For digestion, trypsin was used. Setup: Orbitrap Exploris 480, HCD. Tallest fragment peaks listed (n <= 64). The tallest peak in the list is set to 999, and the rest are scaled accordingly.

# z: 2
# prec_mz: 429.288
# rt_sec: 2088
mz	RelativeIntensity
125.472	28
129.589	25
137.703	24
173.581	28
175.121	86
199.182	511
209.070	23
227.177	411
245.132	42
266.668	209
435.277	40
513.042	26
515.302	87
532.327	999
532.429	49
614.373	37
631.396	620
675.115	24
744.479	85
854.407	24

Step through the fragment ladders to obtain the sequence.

The precursor is at m/z 429.288, its charge is 2+, and its neutral mass is 856.561 Da.

y-ion ladder, read starting at the C-terminus, from H2O plus a proton (19.018):
y1 175.121: +156.103 = R
y3 435.277: +260.156 = a gap that may be F + L/I (this step gives no order)
y4 532.327: +97.050 = P
y5 631.396: +99.069 = V
y6 744.479: +113.083 = L/I
Last y ion to whole peptide (MH+): 113.09 = L/I

These singly charged ions give only part of the sequence: LLVP{260.156}R. Read L as L or I.

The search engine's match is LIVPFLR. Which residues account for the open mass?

The gap of 260.156 is FL, calculated 260.152.
The whole peptide comes to 856.553 Da, against 856.561 measured.

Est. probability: 98%
Identified fragments:
ion	m/z
y1	175.121
y3	435.277
y4	532.327
y4^2+	266.668
y5	631.396
y6	744.479
b2	227.177
y4-17	515.302
y5-17	614.373
a2	199.182